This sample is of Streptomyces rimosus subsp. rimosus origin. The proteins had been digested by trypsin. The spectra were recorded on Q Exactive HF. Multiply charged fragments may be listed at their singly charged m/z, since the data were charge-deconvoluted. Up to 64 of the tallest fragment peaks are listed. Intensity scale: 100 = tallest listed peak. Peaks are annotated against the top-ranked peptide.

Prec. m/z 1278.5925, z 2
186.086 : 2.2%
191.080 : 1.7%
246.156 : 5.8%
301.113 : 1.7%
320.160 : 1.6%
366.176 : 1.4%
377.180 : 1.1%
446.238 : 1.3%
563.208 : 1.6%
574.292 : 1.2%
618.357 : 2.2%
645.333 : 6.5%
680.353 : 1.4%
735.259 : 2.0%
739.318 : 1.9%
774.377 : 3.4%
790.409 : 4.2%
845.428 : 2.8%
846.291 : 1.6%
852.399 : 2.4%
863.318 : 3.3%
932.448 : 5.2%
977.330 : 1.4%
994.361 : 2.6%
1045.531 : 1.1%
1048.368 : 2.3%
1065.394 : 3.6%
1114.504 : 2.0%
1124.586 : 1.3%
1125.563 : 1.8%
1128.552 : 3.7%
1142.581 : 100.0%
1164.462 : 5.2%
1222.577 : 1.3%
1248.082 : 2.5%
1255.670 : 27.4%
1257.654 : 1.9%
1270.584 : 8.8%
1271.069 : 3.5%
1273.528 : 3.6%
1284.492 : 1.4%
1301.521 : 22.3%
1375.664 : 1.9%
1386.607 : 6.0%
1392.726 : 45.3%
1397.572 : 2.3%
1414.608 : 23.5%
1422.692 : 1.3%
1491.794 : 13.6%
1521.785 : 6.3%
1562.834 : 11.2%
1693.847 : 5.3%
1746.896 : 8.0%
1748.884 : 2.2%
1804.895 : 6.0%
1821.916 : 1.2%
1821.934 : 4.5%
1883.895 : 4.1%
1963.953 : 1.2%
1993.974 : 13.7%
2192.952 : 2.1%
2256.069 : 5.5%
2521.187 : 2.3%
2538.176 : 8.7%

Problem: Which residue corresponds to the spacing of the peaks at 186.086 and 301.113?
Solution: gap=115.027; residue=aspartate (D); residue mass=115.027

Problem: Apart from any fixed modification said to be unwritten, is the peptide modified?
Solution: None to report.

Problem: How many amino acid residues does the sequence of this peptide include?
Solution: A total of 24 residues.

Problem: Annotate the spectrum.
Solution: {"186.086": "b2", "246.156": "y2", "301.113": "b3", "446.238": "y4", "563.208": "b5", "574.292": "y5", "645.333": "y6", "735.259": "b7", "774.377": "y7", "846.291": "b8-NH3", "863.318": "b8", "932.448": "y9", "977.330": "b9-NH3", "994.361": "b9", "1045.531": "y10", "1048.368": "b10-NH3", "1065.394": "b10", "1124.586": "y11-H2O", "1125.563": "y11-NH3", "1128.552": "y21(2+)", "1142.581": "y11", "1164.462": "b11", "1255.670": "y12", "1273.528": "a12", "1284.492": "b12-NH3", "1301.521": "b12", "1386.607": "a13", "1392.726": "y13", "1397.572": "b13-NH3", "1414.608": "b13", "1491.794": "y14", "1562.834": "y15", "1693.847": "y16", "1804.895": "y17-NH3", "1821.934": "y17", "1993.974": "y19", "2256.069": "y21"}

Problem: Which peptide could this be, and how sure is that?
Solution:
* NADFDGDQMAVHLPLSAEAQAEAR (prob. 99%)